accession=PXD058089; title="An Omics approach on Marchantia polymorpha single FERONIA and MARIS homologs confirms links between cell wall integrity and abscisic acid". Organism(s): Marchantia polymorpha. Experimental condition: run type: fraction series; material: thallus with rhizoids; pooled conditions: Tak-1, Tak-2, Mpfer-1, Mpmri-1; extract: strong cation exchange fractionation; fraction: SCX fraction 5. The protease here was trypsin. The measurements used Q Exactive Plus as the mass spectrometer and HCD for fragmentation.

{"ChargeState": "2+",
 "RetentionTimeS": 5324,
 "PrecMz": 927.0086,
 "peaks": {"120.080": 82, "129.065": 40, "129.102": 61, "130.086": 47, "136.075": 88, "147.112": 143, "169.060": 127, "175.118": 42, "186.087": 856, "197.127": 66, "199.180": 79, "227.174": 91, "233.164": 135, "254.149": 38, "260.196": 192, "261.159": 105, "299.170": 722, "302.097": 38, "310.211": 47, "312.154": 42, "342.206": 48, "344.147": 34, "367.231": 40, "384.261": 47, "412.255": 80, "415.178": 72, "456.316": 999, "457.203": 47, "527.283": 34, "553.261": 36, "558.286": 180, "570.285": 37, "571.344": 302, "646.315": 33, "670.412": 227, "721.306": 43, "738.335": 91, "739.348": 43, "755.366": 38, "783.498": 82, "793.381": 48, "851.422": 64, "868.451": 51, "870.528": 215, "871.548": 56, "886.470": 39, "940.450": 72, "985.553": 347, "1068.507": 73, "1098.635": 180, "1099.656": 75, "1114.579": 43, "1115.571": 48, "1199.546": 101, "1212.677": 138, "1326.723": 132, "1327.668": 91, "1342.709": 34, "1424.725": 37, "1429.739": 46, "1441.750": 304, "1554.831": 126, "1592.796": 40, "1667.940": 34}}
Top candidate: GQLLDNNLDSIVDPVIK (confident)
PTMs: none
Calculated mass: 1851.9942 Da
Mass error: +4.6 ppm
Neutral mass: 1852.003 Da
Order not shown by the fragments: G1-Q2, P14-V15
Annotation:
456.316,y4
186.087,b2
299.170,b3
985.553,y9
1441.750,y13
571.344,y5
670.412,y6
870.528,y8
260.196,y2
1098.635,y10
147.112,y1
1212.677,y11
1326.723,y12
169.060,b2-NH3
1554.831,y14
738.335,b7-NH3
227.174,int LL
783.498,y7
412.255,b4
199.180,int LL-CO
197.127,int PV
851.422,b8-NH3
129.102,y1-H2O
868.451,b8
384.261,a4
310.211,int PVI
130.086,y1-NH3
457.203,int LDNN
312.154,int VDP
755.366,b7
1424.725,y13-NH3
527.283,b5